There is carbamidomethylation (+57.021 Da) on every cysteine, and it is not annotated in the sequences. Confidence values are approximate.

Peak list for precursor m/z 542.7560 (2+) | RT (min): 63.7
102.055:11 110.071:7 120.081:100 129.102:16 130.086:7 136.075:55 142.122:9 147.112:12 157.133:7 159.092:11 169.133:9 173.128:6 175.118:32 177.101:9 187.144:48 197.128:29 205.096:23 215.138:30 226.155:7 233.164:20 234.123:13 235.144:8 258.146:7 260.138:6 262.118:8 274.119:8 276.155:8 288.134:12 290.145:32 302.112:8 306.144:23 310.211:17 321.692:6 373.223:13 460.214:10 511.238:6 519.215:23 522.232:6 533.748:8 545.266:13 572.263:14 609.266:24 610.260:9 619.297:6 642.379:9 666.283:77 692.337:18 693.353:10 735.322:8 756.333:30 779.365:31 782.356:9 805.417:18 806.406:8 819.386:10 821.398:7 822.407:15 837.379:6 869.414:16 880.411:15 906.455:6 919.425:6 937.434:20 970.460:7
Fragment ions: y1 +R (175.118), y2 +D (290.145), y4 +ND (519.215), y5 +F (666.283), y6 +L (779.365), y7 +T (880.411), y8 +G (937.434), b2 +FG (205.096), b3 +T (306.144), y8-H2O (919.425), y8-H2O++ (460.214), b3-H2O (288.134), a2 (177.101), precursor-H2O++ (533.748), immonium F (120.081)
Interpretation: FGTLFNDDR
Confidence: very strong
Modifications: none; Formula: C48H69N13O16; Calculated monoisotopic mass: 1083.4985 Da; Precursor mass error: -1.0 ppm; Bonds covered: 7 of 8; Stretches of unproven order: N6-D7

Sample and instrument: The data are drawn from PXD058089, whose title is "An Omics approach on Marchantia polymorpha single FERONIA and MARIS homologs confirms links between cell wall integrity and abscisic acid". The sample originates from Marchantia polymorpha. Sample conditions: run type: fraction series; material: thallus with rhizoids; pooled conditions: Tak-1, Tak-2, Mpfer-1, Mpmri-1; extract: strong cation exchange fractionation; fraction: SCX fraction 7. The protein sample was treated with trypsin for digestion. Instrument = Q Exactive Plus; fragmentation = HCD.